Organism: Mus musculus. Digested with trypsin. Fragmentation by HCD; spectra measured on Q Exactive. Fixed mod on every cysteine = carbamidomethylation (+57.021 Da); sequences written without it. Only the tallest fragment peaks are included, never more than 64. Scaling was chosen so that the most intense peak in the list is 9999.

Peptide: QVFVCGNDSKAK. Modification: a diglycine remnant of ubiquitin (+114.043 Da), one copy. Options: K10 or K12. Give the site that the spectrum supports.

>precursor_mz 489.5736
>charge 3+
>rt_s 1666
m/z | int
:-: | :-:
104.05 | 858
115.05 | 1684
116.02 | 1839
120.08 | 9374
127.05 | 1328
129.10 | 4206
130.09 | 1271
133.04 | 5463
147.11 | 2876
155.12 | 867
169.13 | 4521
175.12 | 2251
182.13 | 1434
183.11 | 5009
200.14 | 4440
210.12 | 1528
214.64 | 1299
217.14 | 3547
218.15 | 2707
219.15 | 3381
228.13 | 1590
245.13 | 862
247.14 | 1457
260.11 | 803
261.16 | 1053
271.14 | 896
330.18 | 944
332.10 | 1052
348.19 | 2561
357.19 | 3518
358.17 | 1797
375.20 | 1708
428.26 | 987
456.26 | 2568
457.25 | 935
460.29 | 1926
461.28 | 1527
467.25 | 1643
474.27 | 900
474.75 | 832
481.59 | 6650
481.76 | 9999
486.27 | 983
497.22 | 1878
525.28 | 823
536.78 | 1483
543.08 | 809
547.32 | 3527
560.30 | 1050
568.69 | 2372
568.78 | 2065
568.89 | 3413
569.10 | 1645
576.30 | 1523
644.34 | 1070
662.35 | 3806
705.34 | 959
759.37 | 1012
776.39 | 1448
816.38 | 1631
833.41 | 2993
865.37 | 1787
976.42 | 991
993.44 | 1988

Site: K10. Peptide: QVFVCGNDSK[GG]AK. y1 at 147.11 and y2 at 218.15 can be matched with the modification on K10, but not with it on K12.

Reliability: 0.99
Ions assigned:
147.11,y1
218.15,y2
460.29,y3
547.32,y4
662.35,y5
776.39,y6
833.41,y7
993.44,y8
497.22,y8^2+
228.13,b2
375.20,b3
474.27,b4
129.10,y1-H2O
130.09,y1-NH3
644.34,y5-H2O
759.37,y6-NH3
816.38,y7-NH3
976.42,y8-NH3
210.12,b2-H2O
357.19,b3-H2O
358.17,b3-NH3
456.26,b4-H2O
457.25,b4-NH3
200.14,a2
332.10,internal-CGN
120.08,immonium F
133.04,immonium C(cam)